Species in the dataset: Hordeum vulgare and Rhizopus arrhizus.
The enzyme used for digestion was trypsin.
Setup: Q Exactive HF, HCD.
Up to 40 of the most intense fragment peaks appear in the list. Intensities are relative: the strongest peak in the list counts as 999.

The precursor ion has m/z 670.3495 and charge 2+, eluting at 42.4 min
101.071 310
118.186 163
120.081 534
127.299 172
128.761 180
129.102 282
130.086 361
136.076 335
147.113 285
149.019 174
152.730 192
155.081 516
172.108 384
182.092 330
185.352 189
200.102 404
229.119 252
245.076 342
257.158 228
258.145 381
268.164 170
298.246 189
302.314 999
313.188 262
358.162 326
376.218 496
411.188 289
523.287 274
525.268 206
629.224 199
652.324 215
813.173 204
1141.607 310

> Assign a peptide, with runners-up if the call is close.
#1 QALDEIFFTQK (confident)

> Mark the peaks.
101.071 a1
120.081 imm F
129.102 y1-H2O
130.086 y1-NH3
147.113 y1
172.108 a2
182.092 b2-H2O
200.102 b2
229.119 internal LD
245.076 internal DE
257.158 y2-H2O
258.145 y2-NH3
313.188 b3
358.162 internal LDE
376.218 y3
411.188 b4-NH3
523.287 y4
652.324 b6-H2O

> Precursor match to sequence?
Calc. m/z 670.3483, error +1.8 ppm.

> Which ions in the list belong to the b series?
b2 and b3.

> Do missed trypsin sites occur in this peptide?
None present.